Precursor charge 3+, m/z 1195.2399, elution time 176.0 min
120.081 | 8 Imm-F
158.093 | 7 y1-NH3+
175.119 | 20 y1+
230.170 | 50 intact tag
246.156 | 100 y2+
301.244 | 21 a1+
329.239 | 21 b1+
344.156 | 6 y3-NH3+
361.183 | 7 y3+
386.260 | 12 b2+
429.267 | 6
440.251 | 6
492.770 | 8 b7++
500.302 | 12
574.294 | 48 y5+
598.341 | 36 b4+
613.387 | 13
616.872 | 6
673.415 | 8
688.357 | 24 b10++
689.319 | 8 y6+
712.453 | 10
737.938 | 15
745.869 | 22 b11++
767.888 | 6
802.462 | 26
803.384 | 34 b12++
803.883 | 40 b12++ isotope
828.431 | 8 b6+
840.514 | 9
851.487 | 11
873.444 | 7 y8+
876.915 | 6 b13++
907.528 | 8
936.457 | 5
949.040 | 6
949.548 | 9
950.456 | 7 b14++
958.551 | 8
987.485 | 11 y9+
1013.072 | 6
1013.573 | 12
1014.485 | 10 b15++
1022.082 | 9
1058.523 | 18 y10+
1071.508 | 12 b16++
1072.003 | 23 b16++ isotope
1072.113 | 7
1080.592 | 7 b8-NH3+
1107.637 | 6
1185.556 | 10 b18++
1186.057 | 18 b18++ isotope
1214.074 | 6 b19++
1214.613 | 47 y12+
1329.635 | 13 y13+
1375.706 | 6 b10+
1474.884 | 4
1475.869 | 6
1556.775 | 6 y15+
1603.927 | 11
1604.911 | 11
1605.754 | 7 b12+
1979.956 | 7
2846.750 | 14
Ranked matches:
  [+229.1629]-VGPDTERIYDDDFFQNLDGVANALDNVDAR	99%
Theoretical neutral mass: 3582.7066 Da
Error: -2.4 ppm
Intensity explained: 73%
Bonds covered: 23 of 29
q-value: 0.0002
Protein's organism: Homo sapiens
Measured neutral mass: 3582.698 Da
Residues whose order the peaks leave open: P3-D4, T5-E6, I8-D10, A23-L24, N26-V27

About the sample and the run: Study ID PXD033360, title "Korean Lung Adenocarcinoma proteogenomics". Origin (species): Homo sapiens. The sample: material: lung tissue; clinical group: never-smoker lung adenocarcinoma without EGFR or ALK alteration; extract: tryptic peptides, high-pH reversed-phase fraction, global proteome; fraction: 21. Enzyme used for proteolysis: trypsin. Instrument = Q Exactive; fragmentation = HCD.